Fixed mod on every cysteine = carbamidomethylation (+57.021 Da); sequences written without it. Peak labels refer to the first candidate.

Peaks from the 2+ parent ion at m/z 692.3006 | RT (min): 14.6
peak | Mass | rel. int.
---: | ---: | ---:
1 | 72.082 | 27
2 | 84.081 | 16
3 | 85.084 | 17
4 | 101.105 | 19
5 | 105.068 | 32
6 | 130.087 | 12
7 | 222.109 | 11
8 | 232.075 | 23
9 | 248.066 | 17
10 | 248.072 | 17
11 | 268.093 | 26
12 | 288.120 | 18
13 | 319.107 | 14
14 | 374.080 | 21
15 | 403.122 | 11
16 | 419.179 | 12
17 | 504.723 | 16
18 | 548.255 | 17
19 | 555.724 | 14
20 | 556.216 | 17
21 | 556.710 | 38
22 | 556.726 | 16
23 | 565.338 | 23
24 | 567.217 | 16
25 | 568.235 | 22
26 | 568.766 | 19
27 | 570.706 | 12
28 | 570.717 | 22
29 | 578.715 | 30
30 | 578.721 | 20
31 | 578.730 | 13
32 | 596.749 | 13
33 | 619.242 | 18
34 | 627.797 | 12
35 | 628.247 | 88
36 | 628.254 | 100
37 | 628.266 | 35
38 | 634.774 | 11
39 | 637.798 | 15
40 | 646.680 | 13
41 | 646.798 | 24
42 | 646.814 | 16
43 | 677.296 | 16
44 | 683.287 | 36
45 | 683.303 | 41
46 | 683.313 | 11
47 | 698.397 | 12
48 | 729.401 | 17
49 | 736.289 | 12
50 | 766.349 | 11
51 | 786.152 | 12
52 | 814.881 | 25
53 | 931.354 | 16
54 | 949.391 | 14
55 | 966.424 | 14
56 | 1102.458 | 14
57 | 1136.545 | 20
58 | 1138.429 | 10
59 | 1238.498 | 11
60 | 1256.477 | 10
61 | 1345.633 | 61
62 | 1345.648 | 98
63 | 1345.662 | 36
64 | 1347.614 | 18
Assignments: no ion series assigned
Plausible peptides: unidentified

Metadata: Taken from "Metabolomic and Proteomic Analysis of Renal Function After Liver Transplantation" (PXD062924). Species: Homo sapiens. Experimental condition: run type: pooled QC; method: iterative MS/MS, 4 µl injection, HSA/immunoglobulin depleted. The protease used was trypsin. These are CID spectra.